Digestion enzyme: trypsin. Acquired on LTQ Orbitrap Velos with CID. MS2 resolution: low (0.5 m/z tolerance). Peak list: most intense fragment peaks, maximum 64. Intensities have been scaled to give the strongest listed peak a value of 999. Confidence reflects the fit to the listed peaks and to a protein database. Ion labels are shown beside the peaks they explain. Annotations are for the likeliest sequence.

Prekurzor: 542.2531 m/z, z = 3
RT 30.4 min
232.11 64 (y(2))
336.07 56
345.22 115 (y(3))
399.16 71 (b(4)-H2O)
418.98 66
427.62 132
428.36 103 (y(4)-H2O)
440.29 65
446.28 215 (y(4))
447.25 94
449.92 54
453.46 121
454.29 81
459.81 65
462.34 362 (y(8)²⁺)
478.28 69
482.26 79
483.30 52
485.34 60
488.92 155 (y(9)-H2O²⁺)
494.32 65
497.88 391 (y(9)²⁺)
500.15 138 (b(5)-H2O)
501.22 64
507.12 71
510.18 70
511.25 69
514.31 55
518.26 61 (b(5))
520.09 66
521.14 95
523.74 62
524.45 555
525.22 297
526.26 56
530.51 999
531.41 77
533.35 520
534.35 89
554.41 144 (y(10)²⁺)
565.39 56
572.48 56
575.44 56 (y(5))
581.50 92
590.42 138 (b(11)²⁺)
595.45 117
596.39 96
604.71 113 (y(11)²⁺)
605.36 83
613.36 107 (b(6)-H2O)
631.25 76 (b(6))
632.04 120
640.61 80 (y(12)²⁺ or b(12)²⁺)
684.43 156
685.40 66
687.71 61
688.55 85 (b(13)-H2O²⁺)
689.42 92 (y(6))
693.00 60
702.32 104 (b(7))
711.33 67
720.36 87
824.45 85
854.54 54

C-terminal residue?
R = arginine.

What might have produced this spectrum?
ESEATLASM(ox)NETIGR [0.99]

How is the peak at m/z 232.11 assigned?
Identity of m/z 232.11: y(2) - the last 2 residues (GR), charge 1+.